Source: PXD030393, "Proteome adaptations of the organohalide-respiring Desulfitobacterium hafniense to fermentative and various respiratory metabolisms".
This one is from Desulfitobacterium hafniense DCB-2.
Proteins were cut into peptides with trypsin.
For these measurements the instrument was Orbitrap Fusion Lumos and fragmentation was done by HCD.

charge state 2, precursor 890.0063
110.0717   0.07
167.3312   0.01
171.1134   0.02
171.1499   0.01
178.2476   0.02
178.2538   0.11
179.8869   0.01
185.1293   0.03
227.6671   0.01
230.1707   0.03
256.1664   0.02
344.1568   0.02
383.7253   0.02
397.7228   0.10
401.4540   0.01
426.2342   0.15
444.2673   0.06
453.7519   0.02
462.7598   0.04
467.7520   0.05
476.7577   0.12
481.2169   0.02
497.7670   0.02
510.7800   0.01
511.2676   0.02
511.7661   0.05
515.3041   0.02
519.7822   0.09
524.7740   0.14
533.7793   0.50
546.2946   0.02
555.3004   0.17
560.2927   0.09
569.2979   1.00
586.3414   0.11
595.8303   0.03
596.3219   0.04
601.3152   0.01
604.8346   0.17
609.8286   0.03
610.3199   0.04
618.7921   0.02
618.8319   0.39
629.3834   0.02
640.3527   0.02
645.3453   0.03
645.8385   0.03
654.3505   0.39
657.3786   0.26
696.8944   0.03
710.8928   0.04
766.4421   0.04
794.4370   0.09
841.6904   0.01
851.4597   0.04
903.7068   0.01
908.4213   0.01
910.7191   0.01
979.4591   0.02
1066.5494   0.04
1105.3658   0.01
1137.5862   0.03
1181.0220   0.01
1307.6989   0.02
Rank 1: [TMT6plex]-VDAAAHGTNAVAIAVVA (prob. 0.99)
Error: +5.1 ppm
Explained intensity: 74%
Specificity: one end was not made by the enzyme
Residues whose order the peaks leave open: V1-D2, A14-A17
Peak labels: 110.0717 (H immonium), 171.1134 (y2-H2O), 185.1293 (internal-AI), 230.1707 (cleaved tag), 256.1664 (internal-AIA), 344.1568 (internal-GTNA), 444.2673 (b2), 467.7520 (b8-H2O(2+)), 476.7577 (b8(2+)), 515.3041 (b3), 524.7740 (b9-H2O(2+)), 533.7793 (b9(2+)), 560.2927 (b10-H2O(2+)), 569.2979 (b10(2+)), 586.3414 (b4), 609.8286 (b11-H2O(2+)), 610.3199 (b11-NH3(2+)), 618.8319 (b11(2+)), 629.3834 (a5), 645.3453 (b12-H2O(2+)), 645.8385 (b12-NH3(2+)), 654.3505 (b12(2+)), 657.3786 (b5), 710.8928 (b13(2+)), 766.4421 (a6), 794.4370 (b6), 851.4597 (b7), 1066.5494 (b9), 1137.5862 (b10), 1307.6989 (b12)